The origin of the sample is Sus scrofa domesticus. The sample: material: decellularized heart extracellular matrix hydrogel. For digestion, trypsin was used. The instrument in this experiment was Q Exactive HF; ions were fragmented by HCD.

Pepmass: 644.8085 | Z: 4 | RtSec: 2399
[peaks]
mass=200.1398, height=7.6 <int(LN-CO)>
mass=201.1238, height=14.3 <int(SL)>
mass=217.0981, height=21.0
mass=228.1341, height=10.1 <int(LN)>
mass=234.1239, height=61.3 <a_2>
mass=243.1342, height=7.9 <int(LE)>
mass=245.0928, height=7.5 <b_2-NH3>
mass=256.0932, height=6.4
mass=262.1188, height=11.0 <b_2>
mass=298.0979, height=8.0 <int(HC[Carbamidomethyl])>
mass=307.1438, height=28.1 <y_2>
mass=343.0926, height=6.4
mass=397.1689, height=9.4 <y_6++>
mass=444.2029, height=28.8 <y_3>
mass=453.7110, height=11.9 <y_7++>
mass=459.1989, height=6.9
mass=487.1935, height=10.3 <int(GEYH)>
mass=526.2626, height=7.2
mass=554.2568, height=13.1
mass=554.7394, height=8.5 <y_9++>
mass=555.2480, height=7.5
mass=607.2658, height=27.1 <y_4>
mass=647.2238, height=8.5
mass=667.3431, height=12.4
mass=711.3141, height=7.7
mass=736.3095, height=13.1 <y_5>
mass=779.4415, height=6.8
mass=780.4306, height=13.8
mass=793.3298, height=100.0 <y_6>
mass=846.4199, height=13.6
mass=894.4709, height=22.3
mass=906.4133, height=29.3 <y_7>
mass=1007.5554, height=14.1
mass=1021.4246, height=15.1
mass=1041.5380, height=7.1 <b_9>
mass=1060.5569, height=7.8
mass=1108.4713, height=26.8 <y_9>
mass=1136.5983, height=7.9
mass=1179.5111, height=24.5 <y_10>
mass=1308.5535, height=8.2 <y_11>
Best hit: NFDTSLHILNLEASDIGEYHC[Carbamidomethyl]K (prob. 0.99)
Elemental formula: C112H170N30O38S; Calculated monoisotopic mass: 2575.2013 Da; Precursor error: +1.4 ppm; Explained intensity: 70%; Cleavages seen: 11 of 21; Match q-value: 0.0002; Observed mass: 2575.205 Da; Order taken from the database: N1-F2, D3-L9, N10-L11, S14-D15, C21-K22